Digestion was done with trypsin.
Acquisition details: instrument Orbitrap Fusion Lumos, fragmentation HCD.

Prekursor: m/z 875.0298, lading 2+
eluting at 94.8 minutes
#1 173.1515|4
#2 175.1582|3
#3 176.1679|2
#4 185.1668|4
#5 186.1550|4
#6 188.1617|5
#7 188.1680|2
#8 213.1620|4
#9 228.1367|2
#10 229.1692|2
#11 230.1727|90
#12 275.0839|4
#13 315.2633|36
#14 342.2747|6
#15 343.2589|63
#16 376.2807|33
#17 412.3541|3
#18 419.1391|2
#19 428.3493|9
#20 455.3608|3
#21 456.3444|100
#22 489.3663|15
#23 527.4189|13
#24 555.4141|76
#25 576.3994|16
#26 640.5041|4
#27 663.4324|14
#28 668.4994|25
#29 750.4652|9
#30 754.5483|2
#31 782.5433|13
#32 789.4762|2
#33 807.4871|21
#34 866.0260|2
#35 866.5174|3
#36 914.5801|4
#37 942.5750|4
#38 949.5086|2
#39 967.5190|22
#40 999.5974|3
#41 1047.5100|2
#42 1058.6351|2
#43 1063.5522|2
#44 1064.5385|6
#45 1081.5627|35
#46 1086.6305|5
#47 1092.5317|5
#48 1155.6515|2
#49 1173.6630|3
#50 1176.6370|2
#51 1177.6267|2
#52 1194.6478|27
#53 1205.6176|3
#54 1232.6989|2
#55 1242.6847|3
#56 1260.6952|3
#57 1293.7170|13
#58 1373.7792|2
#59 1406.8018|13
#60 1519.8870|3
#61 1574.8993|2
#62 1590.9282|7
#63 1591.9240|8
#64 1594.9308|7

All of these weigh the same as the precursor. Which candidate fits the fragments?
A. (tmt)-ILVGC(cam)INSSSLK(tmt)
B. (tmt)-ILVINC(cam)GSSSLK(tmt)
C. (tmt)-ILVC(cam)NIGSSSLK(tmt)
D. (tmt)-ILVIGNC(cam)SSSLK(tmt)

Best fit: B
b and y ions matched to peaks: 16 for A, 22 for B, 18 for C and 18 for D.

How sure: very strong
Peak annotations:
376.2807  y1
489.3663  y2
576.3994  y3
663.4324  y4
750.4652  y5
807.4871  y6
967.5190  y7
1081.5627  y8
1194.6478  y9
1293.7170  y10
1406.8018  y11
343.2589  b1
456.3444  b2
555.4141  b3
668.4994  b4
782.5433  b5
942.5750  b6
999.5974  b7
1086.6305  b8
1173.6630  b9
1260.6952  b10
1373.7792  b11
789.4762  y6-H2O
949.5086  y7-H2O
1063.5522  y8-H2O
1064.5385  y8-NH3
1176.6370  y9-H2O
1177.6267  y9-NH3
1155.6515  b9-H2O
1242.6847  b10-H2O
315.2633  a1
428.3493  a2
527.4189  a3
640.5041  a4
754.5483  a5
914.5801  a6
1058.6351  a8
1232.6989  a10
866.0260  parent-H2O²⁺
866.5174  parent-NH3²⁺
185.1668  internal LV-CO
213.1620  internal LV
228.1367  internal IN
275.0839  internal NC(cam)
419.1391  internal NC(cam)GS
230.1727  intact tag